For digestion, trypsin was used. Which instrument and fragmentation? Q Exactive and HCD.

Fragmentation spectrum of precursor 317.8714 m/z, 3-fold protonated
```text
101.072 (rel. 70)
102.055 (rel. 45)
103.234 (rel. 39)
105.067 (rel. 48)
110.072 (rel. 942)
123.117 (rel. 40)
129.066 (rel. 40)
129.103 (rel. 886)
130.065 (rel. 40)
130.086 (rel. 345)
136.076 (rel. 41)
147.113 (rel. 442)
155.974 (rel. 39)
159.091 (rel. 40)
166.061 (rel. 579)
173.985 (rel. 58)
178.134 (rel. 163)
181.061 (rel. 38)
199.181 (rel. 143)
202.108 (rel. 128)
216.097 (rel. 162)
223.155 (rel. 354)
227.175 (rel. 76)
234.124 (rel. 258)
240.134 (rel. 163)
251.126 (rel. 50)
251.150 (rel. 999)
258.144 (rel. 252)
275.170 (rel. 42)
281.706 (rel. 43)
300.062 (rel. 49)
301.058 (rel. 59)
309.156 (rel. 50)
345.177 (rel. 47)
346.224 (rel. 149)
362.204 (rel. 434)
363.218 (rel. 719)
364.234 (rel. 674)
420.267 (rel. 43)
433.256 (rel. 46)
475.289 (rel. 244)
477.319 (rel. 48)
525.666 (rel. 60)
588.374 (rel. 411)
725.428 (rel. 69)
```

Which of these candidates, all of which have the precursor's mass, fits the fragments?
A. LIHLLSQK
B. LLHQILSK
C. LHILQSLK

The answer is A. Looking at matched b and y ions, we get 10 for A, 6 for B and 6 for C.

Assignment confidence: almost certain
Peak assignments:
101.072 Imm-Q
110.072 Imm-H
129.103 y_1-H2O+
130.086 y_1-NH3+
147.113 y_1+
199.181 a_2+
216.097 int SQ
223.155 int IH-CO
227.175 b_2+
251.150 int IH
258.144 y_2-NH3+
275.170 y_2+
345.177 y_3-NH3+
346.224 b_3-H2O+
362.204 y_3+
363.218 y_6++
364.234 b_3+
475.289 y_4+
477.319 b_4+
588.374 y_5+
725.428 y_6+